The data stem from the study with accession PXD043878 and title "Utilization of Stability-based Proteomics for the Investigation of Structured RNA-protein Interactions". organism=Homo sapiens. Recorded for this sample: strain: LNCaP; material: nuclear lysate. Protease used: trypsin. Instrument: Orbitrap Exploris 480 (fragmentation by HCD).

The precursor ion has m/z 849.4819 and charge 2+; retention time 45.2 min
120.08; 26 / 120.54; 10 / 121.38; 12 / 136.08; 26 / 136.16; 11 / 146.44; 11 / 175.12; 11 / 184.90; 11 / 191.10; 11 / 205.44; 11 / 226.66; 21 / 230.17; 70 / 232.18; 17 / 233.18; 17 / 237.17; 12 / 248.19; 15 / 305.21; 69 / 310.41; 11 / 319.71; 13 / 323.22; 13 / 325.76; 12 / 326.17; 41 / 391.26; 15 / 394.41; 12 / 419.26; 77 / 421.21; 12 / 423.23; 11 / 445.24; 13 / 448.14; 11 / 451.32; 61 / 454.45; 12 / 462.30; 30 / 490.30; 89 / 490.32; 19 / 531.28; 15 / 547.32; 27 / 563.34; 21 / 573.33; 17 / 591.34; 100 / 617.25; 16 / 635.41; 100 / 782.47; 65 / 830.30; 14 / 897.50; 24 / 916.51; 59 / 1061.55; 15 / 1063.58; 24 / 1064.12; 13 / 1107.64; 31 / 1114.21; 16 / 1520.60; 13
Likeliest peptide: (tmtpro)-NATPLDFPSK(tmtpro)
Match confidence: confident
Calculated mass: 1696.9645 Da
Error: -9.0 ppm
Share of listed intensity explained: 61%
Backbone bonds with an ion: 7 of 9
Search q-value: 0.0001
Species: Homo sapiens
Order not fixed by the main ion series: P4-L5, P8-S9
Fragment ions:
120.08; 26 <F immonium> / 120.54; 10 <none> / 121.38; 12 <none> / 136.08; 26 <none> / 136.16; 11 <none> / 146.44; 11 <none> / 175.12; 11 <none> / 184.90; 11 <none> / 191.10; 11 <none> / 205.44; 11 <none> / 226.66; 21 <none> / 230.17; 70 <none> / 232.18; 17 <none> / 233.18; 17 <none> / 237.17; 12 <none> / 248.19; 15 <none> / 305.21; 69 <intact tag> / 310.41; 11 <none> / 319.71; 13 <none> / 323.22; 13 <none> / 325.76; 12 <none> / 326.17; 41 <internal PLD> / 391.26; 15 <a1> / 394.41; 12 <none> / 419.26; 77 <b1> / 421.21; 12 <none> / 423.23; 11 <none> / 445.24; 13 <none> / 448.14; 11 <none> / 451.32; 61 <y1> / 454.45; 12 <none> / 462.30; 30 <a2> / 490.30; 89 <b2> / 490.32; 19 <none> / 531.28; 15 <none> / 547.32; 27 <none> / 563.34; 21 <a3> / 573.33; 17 <b3-H2O> / 591.34; 100 <b3> / 617.25; 16 <none> / 635.41; 100 <y3> / 782.47; 65 <y4> / 830.30; 14 <none> / 897.50; 24 <y5> / 916.51; 59 <b6> / 1061.55; 15 <none> / 1063.58; 24 <b7> / 1064.12; 13 <none> / 1107.64; 31 <y7> / 1114.21; 16 <none> / 1520.60; 13 <none>